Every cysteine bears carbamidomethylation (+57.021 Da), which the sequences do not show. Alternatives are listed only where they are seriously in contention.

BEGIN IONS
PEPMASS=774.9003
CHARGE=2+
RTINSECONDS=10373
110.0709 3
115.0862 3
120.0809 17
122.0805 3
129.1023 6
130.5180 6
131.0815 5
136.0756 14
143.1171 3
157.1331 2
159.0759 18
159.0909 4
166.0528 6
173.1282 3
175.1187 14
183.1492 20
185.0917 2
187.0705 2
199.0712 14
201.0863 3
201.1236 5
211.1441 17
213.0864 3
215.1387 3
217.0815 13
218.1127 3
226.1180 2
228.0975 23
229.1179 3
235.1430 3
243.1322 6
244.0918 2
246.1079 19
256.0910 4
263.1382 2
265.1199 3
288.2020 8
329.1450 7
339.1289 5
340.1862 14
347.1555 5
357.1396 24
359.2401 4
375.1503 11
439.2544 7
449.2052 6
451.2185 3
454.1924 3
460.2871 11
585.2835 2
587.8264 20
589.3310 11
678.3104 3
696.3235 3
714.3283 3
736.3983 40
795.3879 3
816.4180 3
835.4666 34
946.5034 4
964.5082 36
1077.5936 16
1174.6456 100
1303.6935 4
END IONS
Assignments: 175.1187 y1 +R; 288.2020 y2 +I; 359.2401 y3 +A; 460.2871 y4 +T; 589.3310 y5 +E; 736.3983 y6 +F; 835.4666 y7 +V; 964.5082 y8 +E; 1077.5936 y9 +L; 1174.6456 y10 +P; 587.8264 y10 2+; 1303.6935 y11 +E; 159.0759 b2 +TG; 246.1079 b3 +S; 375.1503 b4 +E; 585.2835 b6 +PL; 714.3283 b7 +E; 946.5034 y8-H2O; 228.0975 b3-H2O; 357.1396 b4-H2O; 454.1924 b5-H2O; 696.3235 b7-H2O; 795.3879 b8-H2O; 131.0815 a2; 218.1127 a3; 347.1555 a4; 183.1492 internal PL-CO; 199.0712 internal SE-H2O; 201.1236 internal EV-CO; 211.1441 internal PL; 215.1387 internal LE-CO; 217.0815 internal SE; 229.1179 internal EV; 243.1322 internal LE; 340.1862 internal EPL; 439.2544 internal PLEV; 449.2052 internal FETA; 120.0809 imm. F
Assignment: TGSEPLEVFETAIR (prob. 99%)
Formula: C68H109N17O24
Calculated mass: 1547.7831 Da
Precursor mass error: +1.9 ppm
Bond coverage: 12 of 13
Order not fixed by the main ion series: T1-G2

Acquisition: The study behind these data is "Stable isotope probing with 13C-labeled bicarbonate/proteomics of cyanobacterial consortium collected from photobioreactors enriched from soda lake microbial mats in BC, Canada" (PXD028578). Taxonomy: Phormidium sp. OSCR. Conditions of this sample: material: cell pellet; treatment: 13C-bicarbonate (2% 13C); setting: stirred photobioreactor, 16:8 h light:dark. The enzyme used for digestion was trypsin. Data were collected with HCD fragmentation on Q Exactive.